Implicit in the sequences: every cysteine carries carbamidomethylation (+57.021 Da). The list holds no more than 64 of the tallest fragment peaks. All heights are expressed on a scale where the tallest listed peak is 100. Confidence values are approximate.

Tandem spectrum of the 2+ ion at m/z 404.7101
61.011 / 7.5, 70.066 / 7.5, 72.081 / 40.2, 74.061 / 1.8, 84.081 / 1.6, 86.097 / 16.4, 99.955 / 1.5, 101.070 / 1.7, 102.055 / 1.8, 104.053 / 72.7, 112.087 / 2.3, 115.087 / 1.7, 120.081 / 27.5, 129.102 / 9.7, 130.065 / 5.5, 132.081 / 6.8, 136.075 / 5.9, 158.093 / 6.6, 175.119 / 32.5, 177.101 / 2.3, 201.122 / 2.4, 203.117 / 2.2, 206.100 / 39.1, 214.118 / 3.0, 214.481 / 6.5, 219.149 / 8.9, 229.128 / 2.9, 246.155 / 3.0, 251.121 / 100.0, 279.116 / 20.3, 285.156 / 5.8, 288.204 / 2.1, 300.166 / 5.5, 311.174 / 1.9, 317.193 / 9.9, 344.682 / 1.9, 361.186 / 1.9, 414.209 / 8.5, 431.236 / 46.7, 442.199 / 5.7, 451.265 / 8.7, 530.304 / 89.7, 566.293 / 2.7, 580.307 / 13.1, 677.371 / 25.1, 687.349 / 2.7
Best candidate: MFVQAGR 60% or MFQVAGR 15%
The peaks leave doubt about the order of one residue pair.
Observed mass: 807.406 Da
Peaks accounted for for the first candidate: y1 175.12, y4 431.24, y5 530.30, y6 677.37, b2 279.12, y1-NH3 158.09, y4-NH3 414.21, a2 251.12, imm. V 72.08, imm. Q 101.07, imm. M 104.05, imm. R-NH3 112.09, imm. F 120.08

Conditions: The sample is from Dreissena polymorpha. Digestion: trypsin. What were the spectra measured on? Q Exactive.